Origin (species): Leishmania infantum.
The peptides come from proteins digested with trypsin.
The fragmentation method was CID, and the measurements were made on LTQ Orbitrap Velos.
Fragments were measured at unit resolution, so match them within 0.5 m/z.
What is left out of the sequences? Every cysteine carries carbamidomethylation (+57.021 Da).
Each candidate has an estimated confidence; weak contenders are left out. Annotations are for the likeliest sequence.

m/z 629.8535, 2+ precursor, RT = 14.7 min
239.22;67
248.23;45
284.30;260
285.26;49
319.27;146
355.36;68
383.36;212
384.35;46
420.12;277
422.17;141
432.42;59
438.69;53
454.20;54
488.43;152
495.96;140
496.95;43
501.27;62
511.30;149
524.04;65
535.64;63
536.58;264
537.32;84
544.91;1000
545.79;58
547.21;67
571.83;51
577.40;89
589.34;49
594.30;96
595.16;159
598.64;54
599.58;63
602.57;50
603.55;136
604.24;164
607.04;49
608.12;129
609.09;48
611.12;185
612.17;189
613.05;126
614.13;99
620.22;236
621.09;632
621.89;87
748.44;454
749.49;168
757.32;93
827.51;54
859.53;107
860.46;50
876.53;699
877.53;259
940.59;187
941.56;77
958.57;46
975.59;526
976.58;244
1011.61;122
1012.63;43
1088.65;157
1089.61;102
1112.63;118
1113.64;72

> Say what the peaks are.
y2+ +TK = 248.23; y3+ +A = 319.27; y4+ +I = 432.42; y7+ +NSD = 748.44; y8+ +Q = 876.53; y9+ +V = 975.59; y9++ = 488.43; y10+ +I = 1088.65; y10++ = 544.91; b3+ +AVI = 284.30; b4+ +V = 383.36; b5+ +Q = 511.30; b8+ +NSD = 827.51; b9+ +I = 940.59; b10+ +A = 1011.61; b11+ +T = 1112.63; y8-NH3+ = 859.53; y9-NH3+ = 958.57; a4+ = 355.36; prec-H2O++ = 621.09; b4+ isotope = 384.35; y7+ isotope = 749.49; y8-NH3+ isotope = 860.46; y8+ isotope = 877.53; b9+ isotope = 941.56; y9+ isotope = 976.58; b10+ isotope = 1012.63; y10+ isotope = 1089.61; b11+ isotope = 1113.64

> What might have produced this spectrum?
AVIVQNSDIATK
ID confidence: 0.99

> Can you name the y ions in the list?
y2, y3, y4, y7, y8, y9 and y10.

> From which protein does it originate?
Ribosomal_protein_L27_-_putative (LINF_320033900, A0A6L0XNS1), residues 23 to 34.

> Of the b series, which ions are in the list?
b3, b4, b5, b8, b9, b10 and b11.

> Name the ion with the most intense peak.
It is y10++ at m/z 544.91: the last 10 residues (IVQNSDIATK), charge 2+.